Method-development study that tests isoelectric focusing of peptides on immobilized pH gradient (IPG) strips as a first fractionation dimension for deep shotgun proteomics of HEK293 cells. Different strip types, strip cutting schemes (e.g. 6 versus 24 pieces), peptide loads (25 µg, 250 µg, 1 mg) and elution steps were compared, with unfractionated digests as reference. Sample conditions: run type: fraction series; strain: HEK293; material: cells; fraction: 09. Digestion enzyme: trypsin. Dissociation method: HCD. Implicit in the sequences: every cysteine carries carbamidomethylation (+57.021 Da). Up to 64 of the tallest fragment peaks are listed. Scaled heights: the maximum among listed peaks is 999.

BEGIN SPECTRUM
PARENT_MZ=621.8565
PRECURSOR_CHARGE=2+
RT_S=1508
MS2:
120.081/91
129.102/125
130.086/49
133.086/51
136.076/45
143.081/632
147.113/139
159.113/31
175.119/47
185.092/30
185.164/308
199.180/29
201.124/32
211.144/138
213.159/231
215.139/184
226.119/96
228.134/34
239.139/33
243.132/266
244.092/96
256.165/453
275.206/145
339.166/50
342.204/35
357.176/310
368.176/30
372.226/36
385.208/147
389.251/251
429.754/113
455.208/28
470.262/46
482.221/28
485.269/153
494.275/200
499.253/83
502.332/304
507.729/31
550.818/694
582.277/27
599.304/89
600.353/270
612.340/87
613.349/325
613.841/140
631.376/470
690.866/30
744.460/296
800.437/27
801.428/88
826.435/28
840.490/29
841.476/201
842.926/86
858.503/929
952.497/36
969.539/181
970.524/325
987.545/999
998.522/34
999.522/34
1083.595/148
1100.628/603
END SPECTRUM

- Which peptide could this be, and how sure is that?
  (+43.01)-VLENIELNKK
Assignment confidence: very strong, 99%

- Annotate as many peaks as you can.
  147.113 -> y1+ +K, 275.206 -> y2+ +K, 389.251 -> y3+ +N, 502.332 -> y4+ +L, 631.376 -> y5+ +E, 744.460 -> y6+ +I, 858.503 -> y7+ +N, 429.754 -> y7++, 987.545 -> y8+ +E, 494.275 -> y8++, 1100.628 -> y9+ +L, 550.818 -> y9++, 143.081 -> b1+ +(+43.01)-V, 256.165 -> b2+ +L, 385.208 -> b3+ +E, 499.253 -> b4+ +N, 612.340 -> b5+ +I, 129.102 -> y1-H2O+, 130.086 -> y1-NH3+, 372.226 -> y3-NH3+, 840.490 -> y7-H2O+, 841.476 -> y7-NH3+, 969.539 -> y8-H2O+, 970.524 -> y8-NH3+, 485.269 -> y8-H2O++, 1083.595 -> y9-NH3+, 482.221 -> b4-NH3+, 215.139 -> internal-LE-CO, 228.134 -> internal-NI, 243.132 -> internal-LE, 244.092 -> internal-EN, 339.166 -> internal-LEN-H2O, 357.176 -> internal-LEN, 470.262 -> internal-LENI

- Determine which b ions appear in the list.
  b1, b2, b3, b4 and b5.

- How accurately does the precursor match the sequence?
  m/z calculated: 621.8563. Resulting error: +0.4 ppm.

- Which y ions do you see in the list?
  y1, y2, y3, y4, y5, y6, y7, y8 and y9.